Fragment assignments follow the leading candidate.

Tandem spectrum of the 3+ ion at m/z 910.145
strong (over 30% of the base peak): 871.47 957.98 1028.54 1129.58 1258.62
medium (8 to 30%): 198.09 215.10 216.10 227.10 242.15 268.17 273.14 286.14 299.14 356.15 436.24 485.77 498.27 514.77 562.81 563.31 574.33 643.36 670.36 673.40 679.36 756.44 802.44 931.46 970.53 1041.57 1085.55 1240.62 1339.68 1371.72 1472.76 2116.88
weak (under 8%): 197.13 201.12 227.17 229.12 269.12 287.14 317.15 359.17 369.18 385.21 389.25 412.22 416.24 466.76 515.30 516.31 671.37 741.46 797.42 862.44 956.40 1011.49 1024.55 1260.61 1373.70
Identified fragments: 389.25 is y_3 +TLR, 574.33 is y_5 +AN, 673.40 is y_6 +V, 802.44 is y_7 +E, 1028.54 is y_9 +PE, 514.77 is y_9++, 1129.58 is y_10 +T, 1258.62 is y_11 +E, 1371.72 is y_12 +I, 1472.76 is y_13 +T, 416.24 is b_3 +[+57.0215]-KVM, 515.30 is b_4 +V, 643.36 is b_6 +GA, 756.44 is b_7 +I, 871.47 is b_8 +D, 436.24 is b_8++, 970.53 is b_9 +V, 485.77 is b_9++, 1041.57 is b_10 +A, 679.36 is b_13++ +TNT, 1240.62 is y_11-H2O, 268.17 is b_2-NH3, 498.27 is b_4-NH3, 1024.55 is b_10-NH3, 562.81 is b_11-H2O++, 563.31 is b_11-NH3++, 1339.68 is b_13-H2O, 670.36 is b_13-H2O++, 198.09 is int. TN-H2O, 201.12 is int. ID-CO, 215.10 is int. DV, 216.10 is int. TN, 227.10 is int. PE, 229.12 is int. ID, 242.15 is int. GAI, 286.14 is int. DVA, 356.15 is int. PEE, 359.17 is int. MVGA
Interpretation: [+57.0215]-KVMVGAIDVATNTIETPEEVANTLR
Confidence: 50%
Not ruled out: K[+57.0215]VMVGAIDVATNTIETPEEVANTLR (25%)

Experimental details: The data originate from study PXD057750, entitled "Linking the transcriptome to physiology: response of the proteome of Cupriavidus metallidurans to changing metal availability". Species of origin: Cupriavidus metallidurans CH34. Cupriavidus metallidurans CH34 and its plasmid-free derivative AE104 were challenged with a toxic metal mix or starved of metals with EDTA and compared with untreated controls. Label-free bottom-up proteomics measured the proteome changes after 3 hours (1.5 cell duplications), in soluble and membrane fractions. Sample conditions: medium: Tris-buffered mineral salt medium with sodium gluconate. The protein sample was treated with trypsin for digestion. Measured on Orbitrap Exploris 480 (HCD).